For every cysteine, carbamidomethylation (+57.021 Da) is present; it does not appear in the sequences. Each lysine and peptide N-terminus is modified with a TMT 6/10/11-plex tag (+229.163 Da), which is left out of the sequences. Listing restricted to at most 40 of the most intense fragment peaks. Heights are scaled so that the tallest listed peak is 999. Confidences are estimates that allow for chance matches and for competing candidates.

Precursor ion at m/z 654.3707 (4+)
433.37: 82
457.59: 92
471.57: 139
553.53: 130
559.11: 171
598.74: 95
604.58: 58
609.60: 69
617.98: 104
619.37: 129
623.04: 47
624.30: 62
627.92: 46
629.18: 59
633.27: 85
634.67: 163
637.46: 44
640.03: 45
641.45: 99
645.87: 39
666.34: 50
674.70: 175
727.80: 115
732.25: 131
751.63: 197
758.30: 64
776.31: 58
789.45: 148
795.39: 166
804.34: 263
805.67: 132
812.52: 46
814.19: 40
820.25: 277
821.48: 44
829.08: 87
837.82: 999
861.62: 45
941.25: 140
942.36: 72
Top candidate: LLQGYHPNDIEKEWGK, secure
Elemental formula: C112[13C]12H191N26[15N]3O32; Calculated monoisotopic mass: 2613.4524 Da; Mass error: +0.5 ppm; From protein: Dystonin (DST, Q03001); Organism: Homo sapiens; Precursor neutral mass: 2613.454 Da
Annotated peaks:
433.37: 82 y2
457.59: 92 n/a
471.57: 139 b6^2+
553.53: 130 y5^2+
559.11: 171 n/a
598.74: 95 n/a
604.58: 58 n/a
609.60: 69 n/a
617.98: 104 y6^2+
619.37: 129 y3
623.04: 47 n/a
624.30: 62 b4-17
627.92: 46 n/a
629.18: 59 n/a
633.27: 85 n/a
634.67: 163 b9^2+
637.46: 44 n/a
640.03: 45 n/a
641.45: 99 b4
645.87: 39 n/a
666.34: 50 n/a
674.70: 175 n/a
727.80: 115 n/a
732.25: 131 y8^2+
751.63: 197 n/a
758.30: 64 n/a
776.31: 58 n/a
789.45: 148 n/a
795.39: 166 n/a
804.34: 263 b5
805.67: 132 n/a
812.52: 46 n/a
814.19: 40 n/a
820.25: 277 n/a
821.48: 44 n/a
829.08: 87 n/a
837.82: 999 y10^2+
861.62: 45 n/a
941.25: 140 n/a
942.36: 72 n/a

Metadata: Sample origin: Homo sapiens. Recorded for this sample: run type: fraction series; material: hiPSC-derived pancreatic endocrine cells and adult pancreatic islets (mixed in TMT pool); extract: basic pH reversed-phase peptide fraction. Peptides were produced with trypsin as the protease. Fragmentation: CID; instrument: Orbitrap Fusion. Fragment m/z values are accurate only to about 0.5.